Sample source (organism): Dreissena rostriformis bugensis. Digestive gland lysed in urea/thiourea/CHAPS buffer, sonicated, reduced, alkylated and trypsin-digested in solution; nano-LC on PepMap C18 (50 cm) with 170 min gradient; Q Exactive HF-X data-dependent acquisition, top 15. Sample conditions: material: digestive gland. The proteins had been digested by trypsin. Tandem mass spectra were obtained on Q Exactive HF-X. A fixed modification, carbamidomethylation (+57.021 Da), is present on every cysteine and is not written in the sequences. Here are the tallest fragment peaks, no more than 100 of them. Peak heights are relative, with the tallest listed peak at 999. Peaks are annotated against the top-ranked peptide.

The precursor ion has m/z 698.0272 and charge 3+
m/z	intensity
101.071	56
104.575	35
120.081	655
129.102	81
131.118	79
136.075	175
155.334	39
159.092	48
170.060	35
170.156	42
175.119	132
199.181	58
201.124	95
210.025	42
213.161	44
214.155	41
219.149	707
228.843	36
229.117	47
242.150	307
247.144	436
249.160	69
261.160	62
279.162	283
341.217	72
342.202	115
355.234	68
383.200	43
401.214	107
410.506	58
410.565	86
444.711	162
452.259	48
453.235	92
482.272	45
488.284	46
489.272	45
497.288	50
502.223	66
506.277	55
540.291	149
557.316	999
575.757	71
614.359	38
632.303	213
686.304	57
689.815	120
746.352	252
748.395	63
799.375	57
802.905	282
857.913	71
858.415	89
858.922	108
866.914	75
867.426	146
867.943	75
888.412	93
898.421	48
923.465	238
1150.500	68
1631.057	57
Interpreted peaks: y1 175.119, y4 557.316, y4++ 279.162, y7 888.412, y7++ 444.711, y8++ 502.223, y9 1150.500, y9++ 575.757, y10++ 632.303, y11++ 689.815, y12++ 746.352, y13++ 802.905, y14++ 866.914, y15++ 923.465, b2 247.144, b4 488.284, y4-NH3 540.291, y14-H2O++ 857.913, y14-NH3++ 858.415, a2 219.149, internal-LD-CO 201.124, internal-VL 213.161, internal-LQ-CO 214.155, internal-LD 229.117, internal-LQ 242.150, internal-LF 261.160, internal-VLQ 341.217, internal-LLD 342.202, internal-LQL 355.234, internal-PRE 383.200, internal-LDLF 489.272, imm(Q) 101.071, imm(F) 120.081, y14-NH3++ isotope 858.922
Putative IDs:
1. FVLQLLDLFDSEDPRER | 0.99
Elemental formula: C94H146N24O30
Calculated monoisotopic mass: 2091.0637 Da
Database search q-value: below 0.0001
Protein match: Serine/threonine protein phosphatase 2A regulatory subunit (DPMN_096078, A0A9D4L8K3)
Order not shown by the fragments: F1-V2, S11-D13, P14-E16